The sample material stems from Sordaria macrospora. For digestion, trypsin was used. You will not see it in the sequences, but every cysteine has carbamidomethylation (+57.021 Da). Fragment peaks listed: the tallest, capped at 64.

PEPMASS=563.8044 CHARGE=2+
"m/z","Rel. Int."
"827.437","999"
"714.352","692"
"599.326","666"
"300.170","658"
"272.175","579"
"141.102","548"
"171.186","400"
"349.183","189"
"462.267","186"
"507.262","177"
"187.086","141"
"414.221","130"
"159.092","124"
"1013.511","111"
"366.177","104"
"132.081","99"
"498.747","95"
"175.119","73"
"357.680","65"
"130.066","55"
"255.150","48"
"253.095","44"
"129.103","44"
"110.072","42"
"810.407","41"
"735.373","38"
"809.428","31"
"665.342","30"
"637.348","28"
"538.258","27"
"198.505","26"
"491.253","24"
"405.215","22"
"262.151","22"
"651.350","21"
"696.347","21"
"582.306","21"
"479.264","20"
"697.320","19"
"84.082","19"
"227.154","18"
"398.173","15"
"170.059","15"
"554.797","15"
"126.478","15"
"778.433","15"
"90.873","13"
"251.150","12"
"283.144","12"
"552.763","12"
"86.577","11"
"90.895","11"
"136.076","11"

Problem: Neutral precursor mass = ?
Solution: Neutral mass = 2 × (m/z − 1.00728) = 1125.594 Da.

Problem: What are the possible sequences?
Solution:
1) LWIDHISSR (prob. 0.99)

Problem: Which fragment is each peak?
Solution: 110.072 H immonium, 159.092 W immonium, 175.119 y_1, 251.150 int(HI), 253.095 int(DH), 262.151 y_2, 272.175 a_2, 300.170 b_2, 349.183 y_3, 357.680 y_6²⁺, 366.177 int(IDH), 405.215 y_7-H2O²⁺, 414.221 y_7²⁺, 462.267 y_4, 479.264 int(IDHI), 498.747 y_8-NH3²⁺, 507.262 y_8²⁺, 554.797 prec-H2O²⁺, 599.326 y_5, 637.348 a_5, 665.342 b_5, 696.347 y_6-H2O, 697.320 y_6-NH3, 714.352 y_6, 809.428 y_7-H2O, 810.407 y_7-NH3, 827.437 y_7, 1013.511 y_8

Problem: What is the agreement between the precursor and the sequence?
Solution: Referenced to the computed m/z of 563.8038, the error is +1.0 ppm.

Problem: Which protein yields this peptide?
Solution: Glutathione S-transferase (SMACR_01241, A0A8S8ZHI3), residues 187 to 195.